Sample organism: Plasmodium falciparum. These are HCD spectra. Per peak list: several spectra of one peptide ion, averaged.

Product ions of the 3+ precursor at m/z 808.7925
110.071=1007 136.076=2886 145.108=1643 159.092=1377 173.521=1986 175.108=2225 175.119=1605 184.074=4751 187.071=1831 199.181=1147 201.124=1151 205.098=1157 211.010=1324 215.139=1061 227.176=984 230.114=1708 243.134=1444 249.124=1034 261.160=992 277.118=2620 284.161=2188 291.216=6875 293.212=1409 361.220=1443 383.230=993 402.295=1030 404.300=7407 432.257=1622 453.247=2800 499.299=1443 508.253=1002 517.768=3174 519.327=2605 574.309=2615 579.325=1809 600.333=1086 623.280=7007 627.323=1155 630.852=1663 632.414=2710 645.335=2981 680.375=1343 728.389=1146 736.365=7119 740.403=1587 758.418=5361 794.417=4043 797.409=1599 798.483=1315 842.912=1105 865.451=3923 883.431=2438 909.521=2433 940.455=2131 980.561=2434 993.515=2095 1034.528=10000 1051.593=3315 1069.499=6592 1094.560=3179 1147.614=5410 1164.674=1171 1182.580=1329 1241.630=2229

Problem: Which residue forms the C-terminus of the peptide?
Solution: The residue is lysine (K).

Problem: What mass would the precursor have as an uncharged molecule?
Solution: 2423.356 Da, calculated as (m/z − 1.00728) × 3.

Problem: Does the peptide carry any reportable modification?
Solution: Yes. Modification entry: an iTRAQ 4-plex tag on the N-terminus and an iTRAQ 4-plex tag on K19.

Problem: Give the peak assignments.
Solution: {"136.076": "imm Y", "145.108": "whole tag", "199.181": "int LI-CO", "215.139": "int TL", "227.176": "int LI", "243.134": "int EL", "249.124": "int FE-CO", "261.160": "int LF", "277.118": "int FE", "291.216": "y1", "404.300": "y2", "519.327": "y3", "627.323": "b5-H2O", "632.414": "y4", "645.335": "b5", "740.403": "b6-H2O", "758.418": "b6", "909.521": "y6", "980.561": "y7", "1034.528": "b8", "1051.593": "y8", "1147.614": "b9", "1164.674": "y9"}

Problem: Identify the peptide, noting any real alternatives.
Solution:
1) (+144.10)-VDQGTLFELILAANYLDIK(+144.10) 99%

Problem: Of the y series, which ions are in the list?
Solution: y1, y2, y3, y4, y6, y7, y8 and y9.

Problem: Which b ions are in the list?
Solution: b5, b6, b8 and b9.

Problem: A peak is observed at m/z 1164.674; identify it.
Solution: m/z 1164.674, ion y9, the last 9 residues (LAANYLDIK), charge 1+.